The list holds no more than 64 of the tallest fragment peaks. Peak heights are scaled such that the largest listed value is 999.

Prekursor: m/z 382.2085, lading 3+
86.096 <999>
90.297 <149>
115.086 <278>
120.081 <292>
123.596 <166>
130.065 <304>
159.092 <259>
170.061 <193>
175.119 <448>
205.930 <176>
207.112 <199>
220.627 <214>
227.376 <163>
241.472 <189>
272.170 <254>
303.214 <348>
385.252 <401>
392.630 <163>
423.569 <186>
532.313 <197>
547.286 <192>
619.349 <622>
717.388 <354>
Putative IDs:
1. IQWAVDEKR, probability 99%
Mass error: +0.0 ppm | Protein: DEAD-box ATP-dependent RNA helicase CshB (cshB, A0A0H2UPE7) | Species: Streptococcus pneumoniae | Observed mass: 1143.604 Da | Order not shown by the fragments: I1-W3, A4-V5, D6-E7
Peak labels: 86.096 [L/I immonium], 159.092 [W immonium], 175.119 [y1], 303.214 [y2], 547.286 [y4], 717.388 [y6]

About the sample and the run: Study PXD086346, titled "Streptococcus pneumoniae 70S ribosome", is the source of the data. Sample: Streptococcus pneumoniae TIGR4. The study checks for ribosomal protein bL27 and its N-terminal processing in purified 70S ribosomes of Streptococcus pneumoniae. Ribosomes from wild-type TIGR4 are compared with those from a TIGR4 mutant lacking the Prp protease, one run each. Conditions of this sample: strain: TIGR4; material: purified 70S ribosome; extract: in-gel trypsin digest, three gel slices. Proteins were cut into peptides with trypsin. Instrument: Q Exactive HF.